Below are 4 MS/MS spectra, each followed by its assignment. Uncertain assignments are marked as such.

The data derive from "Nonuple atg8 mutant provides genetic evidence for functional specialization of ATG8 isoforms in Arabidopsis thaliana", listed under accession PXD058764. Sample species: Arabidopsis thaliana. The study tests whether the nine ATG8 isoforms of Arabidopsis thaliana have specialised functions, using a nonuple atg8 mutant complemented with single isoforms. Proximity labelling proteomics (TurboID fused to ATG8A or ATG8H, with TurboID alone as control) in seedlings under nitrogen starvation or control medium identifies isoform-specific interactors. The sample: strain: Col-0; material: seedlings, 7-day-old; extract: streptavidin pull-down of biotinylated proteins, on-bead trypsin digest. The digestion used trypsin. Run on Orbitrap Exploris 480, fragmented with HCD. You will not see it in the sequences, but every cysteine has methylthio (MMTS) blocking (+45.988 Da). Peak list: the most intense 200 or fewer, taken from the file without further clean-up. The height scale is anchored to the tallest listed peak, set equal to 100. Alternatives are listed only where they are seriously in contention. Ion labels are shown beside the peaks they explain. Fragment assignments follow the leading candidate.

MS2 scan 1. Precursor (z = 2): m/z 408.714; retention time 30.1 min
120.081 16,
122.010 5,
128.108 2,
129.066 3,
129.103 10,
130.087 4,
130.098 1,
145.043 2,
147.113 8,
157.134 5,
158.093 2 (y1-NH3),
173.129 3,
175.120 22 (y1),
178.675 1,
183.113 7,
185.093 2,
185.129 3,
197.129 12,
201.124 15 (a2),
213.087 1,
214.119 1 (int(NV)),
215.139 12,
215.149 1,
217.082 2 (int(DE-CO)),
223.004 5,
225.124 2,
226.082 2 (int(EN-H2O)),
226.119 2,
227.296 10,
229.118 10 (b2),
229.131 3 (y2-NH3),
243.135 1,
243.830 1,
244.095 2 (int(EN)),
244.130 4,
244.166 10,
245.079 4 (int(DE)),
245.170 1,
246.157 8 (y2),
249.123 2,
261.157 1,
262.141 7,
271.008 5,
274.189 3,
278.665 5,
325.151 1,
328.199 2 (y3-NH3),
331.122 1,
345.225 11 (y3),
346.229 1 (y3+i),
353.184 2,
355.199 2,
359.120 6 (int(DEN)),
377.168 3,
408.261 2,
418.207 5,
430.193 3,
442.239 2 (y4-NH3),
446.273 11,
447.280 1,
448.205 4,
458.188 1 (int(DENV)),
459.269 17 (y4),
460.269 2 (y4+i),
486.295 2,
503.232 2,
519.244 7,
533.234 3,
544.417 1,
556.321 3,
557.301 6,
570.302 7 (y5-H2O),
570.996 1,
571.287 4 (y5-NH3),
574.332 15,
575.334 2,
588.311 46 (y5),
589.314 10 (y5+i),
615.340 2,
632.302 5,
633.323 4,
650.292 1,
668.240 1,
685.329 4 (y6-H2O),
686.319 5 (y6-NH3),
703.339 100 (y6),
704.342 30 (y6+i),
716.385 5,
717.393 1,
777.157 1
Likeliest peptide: IDENVAR
Reliability: 95%
Runners-up: none close
Monoisotopic mass: 815.4137 Da; Share of listed intensity explained: 56%; Observed mass: 815.413 Da

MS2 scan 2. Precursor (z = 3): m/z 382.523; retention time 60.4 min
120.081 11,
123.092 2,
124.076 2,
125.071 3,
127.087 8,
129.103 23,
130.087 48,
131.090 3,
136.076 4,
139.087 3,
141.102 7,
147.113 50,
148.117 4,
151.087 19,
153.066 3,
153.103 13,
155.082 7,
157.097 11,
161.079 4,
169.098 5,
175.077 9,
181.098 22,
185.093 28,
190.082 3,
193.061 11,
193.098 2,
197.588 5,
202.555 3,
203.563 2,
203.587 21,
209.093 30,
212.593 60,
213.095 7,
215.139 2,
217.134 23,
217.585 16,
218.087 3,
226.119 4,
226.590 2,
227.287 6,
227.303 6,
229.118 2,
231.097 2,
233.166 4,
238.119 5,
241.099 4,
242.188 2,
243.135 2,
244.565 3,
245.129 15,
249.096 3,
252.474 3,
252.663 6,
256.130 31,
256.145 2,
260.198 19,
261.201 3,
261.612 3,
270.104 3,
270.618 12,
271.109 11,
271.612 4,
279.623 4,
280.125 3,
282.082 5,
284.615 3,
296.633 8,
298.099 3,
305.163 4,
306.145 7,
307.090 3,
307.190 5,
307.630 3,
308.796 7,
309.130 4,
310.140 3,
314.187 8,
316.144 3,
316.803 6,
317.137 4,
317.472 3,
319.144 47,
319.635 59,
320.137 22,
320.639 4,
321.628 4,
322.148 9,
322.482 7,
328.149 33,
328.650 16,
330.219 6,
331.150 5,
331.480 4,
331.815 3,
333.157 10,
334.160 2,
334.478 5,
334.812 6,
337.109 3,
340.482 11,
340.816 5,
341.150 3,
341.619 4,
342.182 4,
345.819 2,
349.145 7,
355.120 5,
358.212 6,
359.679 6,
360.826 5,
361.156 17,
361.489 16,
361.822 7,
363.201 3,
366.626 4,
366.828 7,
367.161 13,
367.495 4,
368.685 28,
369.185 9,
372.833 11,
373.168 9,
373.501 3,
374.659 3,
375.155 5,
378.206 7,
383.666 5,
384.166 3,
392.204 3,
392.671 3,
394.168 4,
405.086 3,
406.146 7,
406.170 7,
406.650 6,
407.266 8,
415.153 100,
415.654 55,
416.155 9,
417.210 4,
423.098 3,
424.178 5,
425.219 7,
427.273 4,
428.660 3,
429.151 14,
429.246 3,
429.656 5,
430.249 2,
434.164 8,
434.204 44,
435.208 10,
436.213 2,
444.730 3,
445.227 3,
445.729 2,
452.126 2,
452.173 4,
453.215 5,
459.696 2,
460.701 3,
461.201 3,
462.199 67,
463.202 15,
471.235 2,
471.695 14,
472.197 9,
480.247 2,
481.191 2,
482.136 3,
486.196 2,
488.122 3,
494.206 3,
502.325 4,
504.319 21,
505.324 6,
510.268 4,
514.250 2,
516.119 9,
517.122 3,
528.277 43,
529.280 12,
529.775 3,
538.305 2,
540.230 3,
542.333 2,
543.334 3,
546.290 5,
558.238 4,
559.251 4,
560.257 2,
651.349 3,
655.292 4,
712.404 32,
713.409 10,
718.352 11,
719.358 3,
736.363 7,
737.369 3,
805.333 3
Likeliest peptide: unknown
Observed mass: 1144.547 Da

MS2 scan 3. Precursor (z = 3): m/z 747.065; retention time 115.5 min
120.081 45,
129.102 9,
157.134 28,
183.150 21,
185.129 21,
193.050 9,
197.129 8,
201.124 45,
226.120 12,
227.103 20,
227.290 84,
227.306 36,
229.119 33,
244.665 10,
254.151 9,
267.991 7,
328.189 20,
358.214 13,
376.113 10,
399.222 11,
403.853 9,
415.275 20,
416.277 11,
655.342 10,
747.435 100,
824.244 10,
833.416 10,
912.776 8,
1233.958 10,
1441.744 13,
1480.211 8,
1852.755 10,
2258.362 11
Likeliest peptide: no reliable match
Observed mass: 2238.173 Da

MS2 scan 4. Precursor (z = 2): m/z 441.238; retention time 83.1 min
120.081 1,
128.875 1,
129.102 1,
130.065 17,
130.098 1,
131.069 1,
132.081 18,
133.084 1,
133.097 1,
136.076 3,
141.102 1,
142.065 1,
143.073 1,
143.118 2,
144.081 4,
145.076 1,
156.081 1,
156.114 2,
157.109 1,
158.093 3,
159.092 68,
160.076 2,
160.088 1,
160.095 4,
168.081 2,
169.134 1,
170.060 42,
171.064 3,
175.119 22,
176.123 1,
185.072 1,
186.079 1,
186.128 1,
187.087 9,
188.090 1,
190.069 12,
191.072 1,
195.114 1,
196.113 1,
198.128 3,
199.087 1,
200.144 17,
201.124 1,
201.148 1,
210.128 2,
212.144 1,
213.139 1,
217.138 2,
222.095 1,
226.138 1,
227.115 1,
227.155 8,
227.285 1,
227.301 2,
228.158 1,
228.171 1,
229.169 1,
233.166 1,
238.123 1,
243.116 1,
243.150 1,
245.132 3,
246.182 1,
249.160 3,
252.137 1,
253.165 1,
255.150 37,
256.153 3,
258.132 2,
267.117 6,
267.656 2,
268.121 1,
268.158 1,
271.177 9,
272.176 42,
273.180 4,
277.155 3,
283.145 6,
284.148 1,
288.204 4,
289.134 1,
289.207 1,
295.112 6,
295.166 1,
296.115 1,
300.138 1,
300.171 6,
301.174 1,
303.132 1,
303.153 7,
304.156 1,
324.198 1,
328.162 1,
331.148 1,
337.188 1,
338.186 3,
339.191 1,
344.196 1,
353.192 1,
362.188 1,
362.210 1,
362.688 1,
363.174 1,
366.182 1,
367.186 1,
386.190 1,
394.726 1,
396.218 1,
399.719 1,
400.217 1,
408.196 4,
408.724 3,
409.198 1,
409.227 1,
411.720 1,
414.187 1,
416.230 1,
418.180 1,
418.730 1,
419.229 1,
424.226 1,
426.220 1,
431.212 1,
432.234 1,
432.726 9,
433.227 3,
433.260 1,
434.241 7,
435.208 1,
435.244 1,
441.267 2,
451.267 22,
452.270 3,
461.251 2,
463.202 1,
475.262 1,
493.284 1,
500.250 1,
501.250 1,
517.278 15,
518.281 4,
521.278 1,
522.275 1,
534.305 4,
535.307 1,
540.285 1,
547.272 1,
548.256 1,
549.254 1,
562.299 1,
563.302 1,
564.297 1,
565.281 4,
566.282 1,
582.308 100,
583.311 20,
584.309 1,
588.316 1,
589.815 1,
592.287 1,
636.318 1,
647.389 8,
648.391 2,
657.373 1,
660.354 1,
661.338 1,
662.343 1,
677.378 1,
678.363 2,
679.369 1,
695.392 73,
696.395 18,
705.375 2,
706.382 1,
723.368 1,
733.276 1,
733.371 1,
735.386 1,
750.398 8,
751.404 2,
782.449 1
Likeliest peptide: unassigned
Observed mass: 880.461 Da